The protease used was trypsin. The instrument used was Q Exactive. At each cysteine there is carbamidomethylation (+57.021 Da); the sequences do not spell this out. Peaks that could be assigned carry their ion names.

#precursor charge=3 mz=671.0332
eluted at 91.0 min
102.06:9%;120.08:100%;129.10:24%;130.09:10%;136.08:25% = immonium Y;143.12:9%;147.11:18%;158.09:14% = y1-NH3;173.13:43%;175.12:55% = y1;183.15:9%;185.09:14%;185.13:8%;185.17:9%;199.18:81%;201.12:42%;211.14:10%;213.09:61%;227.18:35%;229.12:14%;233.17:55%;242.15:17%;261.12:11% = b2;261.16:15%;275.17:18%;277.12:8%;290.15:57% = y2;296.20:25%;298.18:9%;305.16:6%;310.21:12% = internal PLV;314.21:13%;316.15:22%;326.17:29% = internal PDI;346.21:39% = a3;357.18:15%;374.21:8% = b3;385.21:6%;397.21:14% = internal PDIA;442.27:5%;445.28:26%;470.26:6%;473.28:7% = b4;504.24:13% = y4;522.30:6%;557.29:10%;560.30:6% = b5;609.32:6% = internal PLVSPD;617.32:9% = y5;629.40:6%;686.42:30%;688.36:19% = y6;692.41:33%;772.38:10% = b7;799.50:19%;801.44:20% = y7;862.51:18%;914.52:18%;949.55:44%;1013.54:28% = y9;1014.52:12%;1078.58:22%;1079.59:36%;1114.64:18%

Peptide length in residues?
Residues: 18.

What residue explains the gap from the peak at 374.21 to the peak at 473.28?
A residue mass of 99.07, that of valine (V), matches the observed gap of 99.07.

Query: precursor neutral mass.
Using (m/z − 1.00728) × 3, the mass is 2010.078 Da.

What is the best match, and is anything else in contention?
YPLVSPDIIPDIAIVDDR (0.99)
Apparently also in the isolation window: LLSLDLGALVAGAK, charge 2, m/z 670.91; its peaks: y1 147.11, b2 227.18, y3 275.17, b3 314.21, y5 445.28, y7 629.40, y8 686.42, y9 799.50